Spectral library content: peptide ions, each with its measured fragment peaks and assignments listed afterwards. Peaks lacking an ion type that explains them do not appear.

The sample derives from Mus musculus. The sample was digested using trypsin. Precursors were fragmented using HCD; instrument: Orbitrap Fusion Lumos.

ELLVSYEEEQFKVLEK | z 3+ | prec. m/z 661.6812
101.071	12 "Q immonium"
102.055	21 "a1"
120.081	78 "F immonium"
129.102	53 "y1-H2O"
130.086	14 "y1-NH3"
136.076	100 "Y immonium"
147.112	40 "y1"
185.165	37 "internal-LV-CO"
213.160	10 "internal-LV"
215.139	87 "a2"
223.108	53 "internal-SY-CO"
225.123	9 "b2-H2O"
243.134	55 "b2"
251.102	22 "internal-SY"
258.144	11 "y2-H2O"
276.154	8 "y2"
338.208	14 "b3-H2O"
356.218	7 "b3"
389.239	9 "y3"
721.362	29 "y11(2+)"
764.879	64 "y12(2+)"
814.415	14 "y13(2+)"
1020.574	12 "y8"
Estimated confidence: very strong, 99%